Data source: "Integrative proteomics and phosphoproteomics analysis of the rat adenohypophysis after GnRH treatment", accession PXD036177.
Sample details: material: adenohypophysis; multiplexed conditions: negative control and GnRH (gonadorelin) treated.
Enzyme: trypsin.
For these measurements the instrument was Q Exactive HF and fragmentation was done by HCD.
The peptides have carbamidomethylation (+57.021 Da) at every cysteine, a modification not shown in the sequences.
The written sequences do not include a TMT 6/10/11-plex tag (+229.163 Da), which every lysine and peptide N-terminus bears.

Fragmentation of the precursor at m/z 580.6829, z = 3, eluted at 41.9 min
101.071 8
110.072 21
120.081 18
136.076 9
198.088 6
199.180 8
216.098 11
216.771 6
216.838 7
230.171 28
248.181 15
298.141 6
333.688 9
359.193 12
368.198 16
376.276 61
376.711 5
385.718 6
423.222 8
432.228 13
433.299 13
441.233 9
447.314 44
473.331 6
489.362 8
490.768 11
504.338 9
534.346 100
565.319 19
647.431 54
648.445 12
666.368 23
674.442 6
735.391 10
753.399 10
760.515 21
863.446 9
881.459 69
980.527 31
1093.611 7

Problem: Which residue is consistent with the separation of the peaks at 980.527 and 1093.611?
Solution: Between the peaks lies a gap of 113.084, matching leucine or isoleucine (L/I), for which the residue mass is 113.084.

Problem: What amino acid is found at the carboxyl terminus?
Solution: K, that is, lysine.

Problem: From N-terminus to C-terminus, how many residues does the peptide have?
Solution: It contains 12 residues.

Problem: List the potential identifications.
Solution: YTATSQVLLSAK (confident)

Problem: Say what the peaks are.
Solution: 376.276 y1, 447.314 y2, 534.346 y3, 647.431 y4, 760.515 y5, 565.319 b3, 666.368 b4, 753.399 b5, 881.459 b6, 980.527 b7, 1093.611 b8, 735.391 b5-H2O, 863.446 b6-H2O, 198.088 internal SQ-H2O, 216.098 internal SQ, 101.071 immonium Q, 136.076 immonium Y, 230.171 tag ion

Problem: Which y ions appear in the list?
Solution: y1, y2, y3, y4 and y5.